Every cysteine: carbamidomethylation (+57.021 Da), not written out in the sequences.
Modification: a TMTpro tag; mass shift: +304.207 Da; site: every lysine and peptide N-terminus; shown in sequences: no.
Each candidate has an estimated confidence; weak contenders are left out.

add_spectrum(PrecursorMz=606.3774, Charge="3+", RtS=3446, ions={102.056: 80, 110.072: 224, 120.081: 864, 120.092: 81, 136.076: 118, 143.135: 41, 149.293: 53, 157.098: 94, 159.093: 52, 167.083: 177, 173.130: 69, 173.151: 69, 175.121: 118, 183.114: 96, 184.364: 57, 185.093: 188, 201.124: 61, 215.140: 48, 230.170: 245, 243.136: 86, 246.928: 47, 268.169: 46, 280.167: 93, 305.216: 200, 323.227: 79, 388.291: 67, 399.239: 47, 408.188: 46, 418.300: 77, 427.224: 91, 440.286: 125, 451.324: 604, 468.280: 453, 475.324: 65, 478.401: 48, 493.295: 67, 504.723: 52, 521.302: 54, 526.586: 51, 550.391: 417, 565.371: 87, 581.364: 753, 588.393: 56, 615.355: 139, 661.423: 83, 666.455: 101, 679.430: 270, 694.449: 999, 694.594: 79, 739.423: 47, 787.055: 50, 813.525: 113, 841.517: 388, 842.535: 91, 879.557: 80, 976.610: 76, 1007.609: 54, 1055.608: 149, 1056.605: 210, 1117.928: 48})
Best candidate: YLLFPSLEVK
ID confidence: 99%
Elemental formula: C76[13C]14H143N13[15N]4O21 | Calculated monoisotopic mass: 1816.0996 Da | Bonds covered: 8 of 9 | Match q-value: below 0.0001 | Source protein: Protein SERAC1 (Serac1, Q3U213) | Position in protein: 548-557 | Species: Mus musculus | Residues the ladder does not order: S6-L7
Assignments:
102.056	imm. E
120.081	imm. F
136.076	imm. Y
157.098	internal PS-CO
167.083	internal PS-H2O
173.130	internal SL-CO
183.114	internal SL-H2O
185.093	internal PS
201.124	internal SL
215.140	internal LE-CO
243.136	internal LE
305.216	intact tag
427.224	internal PSLE
440.286	a1
451.324	y1
468.280	b1
550.391	y2
581.364	b2
661.423	y3-H2O
666.455	a3
679.430	y3
694.449	b3
813.525	a4
841.517	b4
879.557	y5
976.610	y6

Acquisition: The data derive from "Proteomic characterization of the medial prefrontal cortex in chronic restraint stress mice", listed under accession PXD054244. The sample comes from Mus musculus. The sample: material: medial prefrontal cortex. Proteins were cut into peptides with trypsin. The measurements were made on Orbitrap Fusion Lumos.